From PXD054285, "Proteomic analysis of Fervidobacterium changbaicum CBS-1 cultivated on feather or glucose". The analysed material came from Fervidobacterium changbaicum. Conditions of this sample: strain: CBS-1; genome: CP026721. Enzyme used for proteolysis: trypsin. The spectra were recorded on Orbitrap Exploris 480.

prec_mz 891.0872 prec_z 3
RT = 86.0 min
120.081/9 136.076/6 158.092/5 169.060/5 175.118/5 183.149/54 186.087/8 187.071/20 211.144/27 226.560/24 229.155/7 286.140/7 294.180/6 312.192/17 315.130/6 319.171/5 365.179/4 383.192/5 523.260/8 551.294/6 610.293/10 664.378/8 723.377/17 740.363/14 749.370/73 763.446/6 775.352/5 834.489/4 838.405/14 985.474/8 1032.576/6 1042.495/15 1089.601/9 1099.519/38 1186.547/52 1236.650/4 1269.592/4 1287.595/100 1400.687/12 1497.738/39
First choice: NAEYDIEGHDGSFFGPTAVLYVNR
Certainty: 0.90
Modified residues: none | Calculated mass: 2670.2350 Da | Error: +1.8 ppm | Matched intensity: 12% | Bond coverage: 9 of 23 | Protein match: Large ribosomal subunit protein uL10 (rplJ, A0ABX5QU46) | Location: 68-91 | Taxon: Fervidobacterium changbaicum | Measured neutral mass: 2670.240 Da
Annotated peaks: y(1) at 175.118, y(4) at 551.294, y(5) at 664.378, y(6) at 763.446, y(7) at 834.489, y(9) at 1032.576, y(10) at 1089.601, b(2) at 186.087, b(3) at 315.130, b(2)-NH3 at 169.060, a(2) at 158.092, immonium F at 120.081, immonium Y at 136.076